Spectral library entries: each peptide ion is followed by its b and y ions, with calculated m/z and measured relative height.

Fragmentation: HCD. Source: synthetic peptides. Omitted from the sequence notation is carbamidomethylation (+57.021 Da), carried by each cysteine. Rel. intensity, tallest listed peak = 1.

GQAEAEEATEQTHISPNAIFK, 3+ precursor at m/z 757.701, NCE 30
147.113 : 0.14 "y1"
186.087 : 1.00 "b2"
257.124 : 0.43 "b3"
294.181 : 0.42 "y2"
386.167 : 0.11 "b4"
407.265 : 0.08 "y3"
457.204 : 0.03 "b5"
513.790 : 0.04 "y9^2"
628.343 : 0.04 "y11^2"
689.398 : 0.24 "y6"
692.865 : 0.08 "y12^2"
743.388 : 0.21 "y13^2"
776.430 : 0.40 "y7"
778.907 : 0.26 "y14^2"
843.428 : 0.36 "y15^2"
889.514 : 0.13 "y8"
907.950 : 0.44 "y16^2"
943.468 : 0.50 "y17^2"
1007.989 : 0.24 "y18^2"
1026.573 : 0.18 "y9"
1043.508 : 0.40 "y19^2"
1127.621 : 0.10 "y10"
1255.679 : 0.07 "y11"
1384.722 : 0.04 "y12"
1485.770 : 0.03 "y13"

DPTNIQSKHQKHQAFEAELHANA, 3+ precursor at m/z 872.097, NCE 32
213.087 : 0.42 "b2"
314.135 : 0.75 "b3"
412.194 : 1.00 "y4"
428.178 : 0.90 "b4"
541.262 : 0.77 "b5"
669.315 : 0.79 "y12^2"
669.320 : 0.79 "b6"
807.411 : 0.45 "b14^2"
1045.506 : 0.72 "b18^2"
1094.056 : 0.56 "y19^2"
1102.048 : 0.82 "b19^2"

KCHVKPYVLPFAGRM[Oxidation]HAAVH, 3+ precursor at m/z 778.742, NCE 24
156.077 : 1.00 "y1"
255.145 : 0.16 "y2"
289.133 : 0.10 "b2"
326.182 : 0.07 "y3"
397.219 : 0.05 "y4"
426.192 : 0.07 "b3"
525.260 : 0.19 "b4"
563.315 : 0.24 "b9^2"
605.301 : 0.13 "y11^2"
653.355 : 0.15 "b5"
661.843 : 0.04 "y12^2"
841.435 : 0.41 "y15^2"
905.483 : 0.28 "y16^2"
955.017 : 0.06 "y17^2"
1005.022 : 0.08 "b17^2"
1023.546 : 0.16 "y18^2"
1040.540 : 0.18 "b18^2"
1090.074 : 0.74 "b19^2"
1103.562 : 0.06 "y19^2"
1125.624 : 0.05 "b9"
1209.595 : 0.07 "y11"

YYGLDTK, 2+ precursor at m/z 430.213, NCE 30
147.113 : 0.16 "y1"
248.160 : 0.53 "y2"
327.134 : 0.04 "b2"
348.682 : 0.01 "y6^2"
363.187 : 0.21 "y3"
384.155 : 0.04 "b3"
476.271 : 0.06 "y4"
533.293 : 1.00 "y5"
696.356 : 0.53 "y6"

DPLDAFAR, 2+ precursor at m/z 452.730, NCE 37
175.119 : 0.37 "y1"
213.087 : 0.32 "b2"
246.156 : 0.11 "y2"
290.148 : 0.02 "y5^2"
326.171 : 0.11 "b3"
393.224 : 0.17 "y3"
395.216 : 0.02 "y7^2"
441.198 : 0.03 "b4"
464.262 : 0.85 "y4"
512.235 : 0.01 "b5"
579.289 : 1.00 "y5"
692.373 : 0.51 "y6"
789.425 : 0.03 "y7"

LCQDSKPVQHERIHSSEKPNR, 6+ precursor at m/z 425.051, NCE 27
175.119 : 0.21 "y1"
193.611 : 0.26 "y3^2"
274.122 : 0.30 "b2"
289.162 : 0.13 "y2"
386.215 : 1.00 "y3"
409.212 : 0.21 "y7^2"
451.573 : 0.24 "y11^3"
497.259 : 0.58 "y12^3"
517.208 : 0.13 "b4"
534.283 : 0.31 "y9^2"
539.945 : 0.40 "y13^3"
572.968 : 0.36 "y14^3"
605.319 : 0.94 "y15^3"
676.855 : 0.10 "y11^2"
745.385 : 0.22 "y12^2"
809.414 : 0.14 "y13^2"
817.416 : 0.17 "y7"

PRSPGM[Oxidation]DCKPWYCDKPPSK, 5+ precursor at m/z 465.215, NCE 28
127.584 : 0.02 "b2^2"
147.113 : 0.23 "y1"
171.100 : 0.08 "b3^2"
214.629 : 0.39 "y4^2"
219.627 : 0.02 "b4^2"
234.145 : 0.22 "y2"
248.137 : 0.37 "b5^2"
254.161 : 0.25 "b2"
278.676 : 0.09 "y5^2"
321.655 : 0.34 "b6^2"
331.198 : 0.39 "y3"
332.160 : 0.02 "y8^3"
336.190 : 0.01 "y6^2"
341.193 : 0.34 "b3"
349.157 : 0.05 "b9^3"
379.169 : 0.34 "b7^2"
381.508 : 0.02 "b10^3"
394.187 : 0.02 "y9^3"
416.205 : 0.18 "y7^2"
426.538 : 0.24 "y10^3"
428.250 : 1.00 "y4"
443.534 : 0.07 "b11^3"
469.236 : 0.07 "y11^3"
495.267 : 0.62 "b5"
497.737 : 0.16 "y8^2"
497.888 : 0.04 "b12^3"
522.579 : 0.35 "y12^3"
523.231 : 0.25 "b9^2"
551.232 : 0.03 "b13^3"
560.922 : 0.44 "y13^3"
571.758 : 0.03 "b10^2"
589.574 : 0.06 "b14^3"
590.776 : 0.08 "y9^2"
609.934 : 0.17 "y14^3"
628.941 : 0.11 "y15^3"
632.273 : 0.04 "b15^3"
639.303 : 0.48 "y10^2"
642.303 : 0.04 "b6"
661.292 : 0.04 "y16^3"
664.624 : 0.03 "b16^3"
664.797 : 0.20 "b11^2"
671.372 : 0.08 "y6"
703.350 : 0.07 "y11^2"
746.329 : 0.14 "b12^2"
757.330 : 0.05 "b7"
783.366 : 0.04 "y12^2"
831.403 : 0.10 "y7"
840.879 : 0.05 "y13^2"
883.858 : 0.06 "b14^2"
994.466 : 0.07 "y8"
1180.546 : 0.02 "y9"
1277.598 : 0.02 "y10"

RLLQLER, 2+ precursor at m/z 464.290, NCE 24
175.119 : 0.92 "y1"
256.171 : 0.02 "b4^2"
270.192 : 0.04 "b2"
304.162 : 0.03 "y2"
377.235 : 0.02 "b6^2"
383.277 : 0.07 "b3"
417.246 : 0.04 "y3"
511.335 : 0.21 "b4"
545.304 : 0.06 "y4"
624.419 : 0.22 "b5"
658.388 : 0.11 "y5"
753.462 : 1.00 "b6"
771.472 : 0.37 "y6"

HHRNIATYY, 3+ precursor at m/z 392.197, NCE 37
138.066 : 0.06 "b2^2"
182.081 : 1.00 "y1"
216.117 : 0.06 "b3^2"
273.138 : 0.59 "b4^2"
275.125 : 0.17 "b2"
329.680 : 0.63 "b5^2"
365.199 : 0.57 "b6^2"
415.723 : 0.09 "b7^2"
431.226 : 0.04 "b3"
497.254 : 0.03 "b8^2"
545.269 : 0.21 "b4"
658.353 : 0.17 "b5"
729.390 : 0.14 "b6"
744.356 : 0.10 "y6"
830.438 : 0.03 "b7"

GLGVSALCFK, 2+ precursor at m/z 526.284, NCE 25
147.113 : 0.02 "y1"
171.113 : 0.22 "b2"
228.134 : 0.21 "b3"
294.181 : 0.03 "y2"
327.203 : 0.18 "b4"
363.186 : 0.02 "y6^2"
412.720 : 0.02 "y7^2"
414.235 : 0.04 "b5"
441.231 : 0.04 "y8^2"
454.212 : 0.07 "y3"
485.272 : 0.02 "b6"
497.773 : 0.02 "y9^2"
567.296 : 0.10 "y4"
598.356 : 0.01 "b7"
638.333 : 0.14 "y5"
725.365 : 1.00 "y6"
758.387 : 0.01 "b8"
824.433 : 0.08 "y7"
881.455 : 0.57 "y8"
905.455 : 0.01 "b9"

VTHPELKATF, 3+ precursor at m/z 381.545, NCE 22
166.086 : 0.08 "y1"
169.595 : 0.01 "b3^2"
201.123 : 0.01 "b2"
267.134 : 0.02 "y2"
282.642 : 0.01 "b5^2"
338.182 : 0.05 "b3"
339.184 : 0.01 "b6^2"
403.226 : 0.22 "y7^2"
403.232 : 0.22 "b7^2"
438.751 : 0.01 "b8^2"
466.266 : 0.02 "y4"
471.756 : 0.07 "y8^2"
489.274 : 0.03 "b9^2"
522.280 : 1.00 "y9^2"
564.278 : 0.01 "b5"
579.350 : 0.03 "y5"
677.362 : 0.01 "b6"
708.393 : 0.01 "y6"
805.445 : 0.34 "y7"
805.457 : 0.34 "b7"